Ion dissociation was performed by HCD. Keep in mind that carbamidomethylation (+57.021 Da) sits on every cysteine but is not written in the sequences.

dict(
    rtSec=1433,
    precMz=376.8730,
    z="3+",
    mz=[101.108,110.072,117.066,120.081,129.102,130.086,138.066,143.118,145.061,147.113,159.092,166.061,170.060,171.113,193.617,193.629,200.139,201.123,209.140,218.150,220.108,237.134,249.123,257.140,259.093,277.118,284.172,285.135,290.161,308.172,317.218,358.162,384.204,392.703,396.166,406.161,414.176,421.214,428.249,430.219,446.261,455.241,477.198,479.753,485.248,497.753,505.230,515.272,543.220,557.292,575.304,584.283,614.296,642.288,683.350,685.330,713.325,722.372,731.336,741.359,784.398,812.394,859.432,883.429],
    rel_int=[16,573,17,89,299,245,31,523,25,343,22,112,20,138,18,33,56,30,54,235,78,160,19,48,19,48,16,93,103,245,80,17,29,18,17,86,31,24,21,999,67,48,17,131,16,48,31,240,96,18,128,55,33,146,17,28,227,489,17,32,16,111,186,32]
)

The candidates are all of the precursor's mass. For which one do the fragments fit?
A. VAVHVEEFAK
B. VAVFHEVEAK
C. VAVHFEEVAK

Option C. The matched b and y ions number 8 for A, 10 for B and 13 for C.

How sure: secure, 99%
Ions assigned:
ion	m/z
Imm-K	101.108
Imm-H	110.072
Imm-F	120.081
y1-H2O	129.102
y1-NH3	130.086
a2	143.118
y1	147.113
b2	171.113
y2-H2O	200.139
y2-NH3	201.123
VH-CO internal	209.140
y2	218.150
VH internal	237.134
FE-CO internal	249.123
HF-CO internal	257.140
EE internal	259.093
FE internal	277.118
HF internal	285.135
AVH internal	308.172
y3	317.218
EEV internal	358.162
VHF internal	384.204
HFE-H2O internal	396.166
FEE internal	406.161
HFE internal	414.176
y7-H2O(2+)	421.214
y4-H2O	428.249
y7(2+)	430.219
y4	446.261
AVHF internal	455.241
y8(2+)	479.753
FEEV internal	505.230
y9(2+)	515.272
HFEE internal	543.220
y5-H2O	557.292
y5	575.304
b6	683.350
y6	722.372
a7	784.398
b7	812.394
y7	859.432